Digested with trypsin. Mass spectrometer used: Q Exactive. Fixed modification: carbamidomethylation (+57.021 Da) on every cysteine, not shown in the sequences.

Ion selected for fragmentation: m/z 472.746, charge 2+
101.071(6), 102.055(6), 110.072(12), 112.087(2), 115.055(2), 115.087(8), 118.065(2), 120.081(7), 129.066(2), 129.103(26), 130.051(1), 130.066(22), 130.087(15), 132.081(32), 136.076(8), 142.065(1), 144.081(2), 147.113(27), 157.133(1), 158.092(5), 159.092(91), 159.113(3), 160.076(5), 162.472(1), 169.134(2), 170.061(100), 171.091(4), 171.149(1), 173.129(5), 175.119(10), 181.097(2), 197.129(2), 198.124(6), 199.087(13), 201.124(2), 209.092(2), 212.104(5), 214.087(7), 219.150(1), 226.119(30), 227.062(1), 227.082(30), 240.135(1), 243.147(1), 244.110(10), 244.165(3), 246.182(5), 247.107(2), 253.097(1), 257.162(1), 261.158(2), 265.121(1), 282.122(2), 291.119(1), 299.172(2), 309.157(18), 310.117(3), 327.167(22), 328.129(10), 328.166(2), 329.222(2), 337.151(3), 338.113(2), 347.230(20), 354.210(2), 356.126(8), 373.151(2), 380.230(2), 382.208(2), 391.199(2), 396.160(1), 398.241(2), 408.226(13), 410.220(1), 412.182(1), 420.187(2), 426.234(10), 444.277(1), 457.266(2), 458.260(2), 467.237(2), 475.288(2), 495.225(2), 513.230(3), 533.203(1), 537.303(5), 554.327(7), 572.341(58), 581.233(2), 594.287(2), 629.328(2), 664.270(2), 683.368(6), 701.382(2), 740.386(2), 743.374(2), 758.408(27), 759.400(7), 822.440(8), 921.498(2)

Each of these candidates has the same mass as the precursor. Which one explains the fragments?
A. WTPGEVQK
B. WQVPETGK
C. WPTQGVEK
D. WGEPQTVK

D, that is, WGEPQTVK. Match counts for b and y ions: 2 for A, 2 for B, 2 for C and 9 for D.

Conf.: 0.99
Annotation: 101.071 -> imm. Q | 102.055 -> imm. E | 129.103 -> y1-H2O | 130.087 -> y1-NH3 | 147.113 -> y1 | 159.092 -> imm. W | 244.110 -> b2 | 246.182 -> y2 | 309.157 -> internal-PQT-H2O | 327.167 -> internal-PQT | 329.222 -> y3-H2O | 347.230 -> y3 | 373.151 -> b3 | 412.182 -> internal-GEPQ | 426.234 -> internal-PQTV | 458.260 -> y4-NH3 | 475.288 -> y4 | 554.327 -> y5-H2O | 572.341 -> y5 | 581.233 -> b5-NH3 | 683.368 -> y6-H2O | 701.382 -> y6 | 740.386 -> y7-H2O | 758.408 -> y7